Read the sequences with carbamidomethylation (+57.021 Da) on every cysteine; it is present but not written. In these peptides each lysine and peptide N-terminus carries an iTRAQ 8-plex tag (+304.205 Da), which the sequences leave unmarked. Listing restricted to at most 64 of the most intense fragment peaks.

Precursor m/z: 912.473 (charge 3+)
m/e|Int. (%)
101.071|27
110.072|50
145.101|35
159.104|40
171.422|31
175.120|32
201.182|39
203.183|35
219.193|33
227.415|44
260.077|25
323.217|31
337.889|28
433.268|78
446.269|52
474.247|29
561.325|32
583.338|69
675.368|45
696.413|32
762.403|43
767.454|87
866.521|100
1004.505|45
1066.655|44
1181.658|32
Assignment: QQNSQGGFSSTQDTVVALHALSR
ID confidence: 99%
Mods: only the fixed ones; Monoisotopic mass: 2734.3941 Da; Bonds covered: 13 of 22; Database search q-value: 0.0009; Neutral mass: 2734.397 Da; Order not fixed by the main ion series: Q5-G7, F8-Q12, T14-V15, A20-S22
Ions assigned:
101.071  immonium Q
110.072  immonium H
175.120  y1
433.268  b1
446.269  y4
561.325  b2
583.338  y5
675.368  b3
696.413  y6
762.403  b4
767.454  y7
866.521  y8
1004.505  b7
1066.655  y10
1181.658  y11

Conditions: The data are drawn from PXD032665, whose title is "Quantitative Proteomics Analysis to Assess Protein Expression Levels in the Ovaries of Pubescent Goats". The specimen is from Capra hircus. Experimental condition: strain: Anhui white goat; material: ovary; itraq mix: prepubertal and pubertal ovaries. Digestion: trypsin. The instrument was Q Exactive HF.